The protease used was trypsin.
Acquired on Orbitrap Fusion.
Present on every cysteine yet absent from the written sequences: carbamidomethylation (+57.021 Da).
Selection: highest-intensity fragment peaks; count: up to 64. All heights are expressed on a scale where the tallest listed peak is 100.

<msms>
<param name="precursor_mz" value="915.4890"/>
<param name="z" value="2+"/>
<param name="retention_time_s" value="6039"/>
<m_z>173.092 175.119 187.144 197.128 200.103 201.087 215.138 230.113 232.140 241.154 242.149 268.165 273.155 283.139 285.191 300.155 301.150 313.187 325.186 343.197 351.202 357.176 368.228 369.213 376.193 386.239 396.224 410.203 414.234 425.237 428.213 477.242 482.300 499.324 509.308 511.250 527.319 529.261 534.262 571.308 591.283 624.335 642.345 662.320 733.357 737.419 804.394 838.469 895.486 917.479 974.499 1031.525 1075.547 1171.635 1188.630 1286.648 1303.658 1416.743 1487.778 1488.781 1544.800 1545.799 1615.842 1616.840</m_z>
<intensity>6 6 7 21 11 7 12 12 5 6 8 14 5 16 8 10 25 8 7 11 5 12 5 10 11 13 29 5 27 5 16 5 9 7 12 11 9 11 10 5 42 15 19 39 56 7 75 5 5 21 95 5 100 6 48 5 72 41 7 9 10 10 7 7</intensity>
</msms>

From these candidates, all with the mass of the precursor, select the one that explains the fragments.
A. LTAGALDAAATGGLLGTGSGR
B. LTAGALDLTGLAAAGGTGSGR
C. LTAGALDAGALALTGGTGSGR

LTAGALDLTGLAAAGGTGSGR, candidate B. The b and y ion matches total 16 for A, 23 for B and 17 for C.

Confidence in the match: 99%
What each peak is: 175.119 -> y1, 232.140 -> y2, 376.193 -> y4, 477.242 -> y5, 534.262 -> y6, 591.283 -> y7, 662.320 -> y8, 733.357 -> y9, 804.394 -> y10, 917.479 -> y11, 974.499 -> y12, 1075.547 -> y13, 1188.630 -> y14, 1303.658 -> y15, 1416.743 -> y16, 1487.778 -> y17, 1544.800 -> y18, 1615.842 -> y19, 215.138 -> b2, 343.197 -> b4, 414.234 -> b5, 527.319 -> b6, 642.345 -> b7, 197.128 -> b2-H2O, 268.165 -> b3-H2O, 325.186 -> b4-H2O, 396.224 -> b5-H2O, 509.308 -> b6-H2O, 624.335 -> b7-H2O, 737.419 -> b8-H2O, 838.469 -> b9-H2O, 895.486 -> b10-H2O, 187.144 -> a2, 386.239 -> a5, 499.324 -> a6, 173.092 -> TA internal, 200.103 -> AGA internal, 230.113 -> TAG internal, 242.149 -> GAL internal, 300.155 -> ALD internal, 301.150 -> TAGA internal, 313.187 -> AGAL internal, 357.176 -> GALD internal, 1488.781 -> y17 isotope, 1545.799 -> y18 isotope, 1616.840 -> y19 isotope